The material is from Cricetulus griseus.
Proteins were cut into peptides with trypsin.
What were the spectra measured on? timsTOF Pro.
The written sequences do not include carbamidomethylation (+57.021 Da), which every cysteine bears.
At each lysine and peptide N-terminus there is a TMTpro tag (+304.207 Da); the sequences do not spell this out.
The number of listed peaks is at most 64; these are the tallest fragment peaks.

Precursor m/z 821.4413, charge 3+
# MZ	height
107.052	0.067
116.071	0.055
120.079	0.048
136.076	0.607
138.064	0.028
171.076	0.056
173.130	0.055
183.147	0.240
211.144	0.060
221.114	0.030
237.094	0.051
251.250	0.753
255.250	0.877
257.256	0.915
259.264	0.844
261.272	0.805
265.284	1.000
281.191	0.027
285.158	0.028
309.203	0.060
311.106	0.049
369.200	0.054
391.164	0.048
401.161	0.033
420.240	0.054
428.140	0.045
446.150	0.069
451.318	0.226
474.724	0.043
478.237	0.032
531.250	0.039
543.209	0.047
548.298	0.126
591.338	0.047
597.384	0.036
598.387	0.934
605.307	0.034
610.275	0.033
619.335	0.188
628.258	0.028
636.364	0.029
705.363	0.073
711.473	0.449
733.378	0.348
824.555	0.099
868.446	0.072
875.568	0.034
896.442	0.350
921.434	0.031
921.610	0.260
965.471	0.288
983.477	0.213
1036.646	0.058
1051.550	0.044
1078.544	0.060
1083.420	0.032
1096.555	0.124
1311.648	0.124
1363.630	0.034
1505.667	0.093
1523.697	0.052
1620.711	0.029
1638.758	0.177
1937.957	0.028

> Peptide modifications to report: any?
Negative.

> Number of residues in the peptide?
16 residues in total.

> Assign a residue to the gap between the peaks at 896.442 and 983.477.
The step is 87.035; serine (S) has residue mass 87.032 and matches it.

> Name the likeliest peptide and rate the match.
#1 DQANYSLNTDDPLIFK | secure

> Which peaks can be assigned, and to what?
120.08	imm F
136.08	imm Y
183.15	internal PL-CO
211.14	internal PL
420.24	b_1
446.15	internal NTDD
451.32	y_1
548.30	b_2
591.34	a_3
598.39	y_2
619.34	b_3
711.47	y_3
733.38	b_4
824.56	y_4
868.45	a_5
896.44	b_5
921.61	y_5
965.47	b_6-H2O
983.48	b_6
1036.65	y_6
1078.54	b_7-H2O
1096.56	b_7
1311.65	b_9
1523.70	b_11-H2O
1638.76	b_12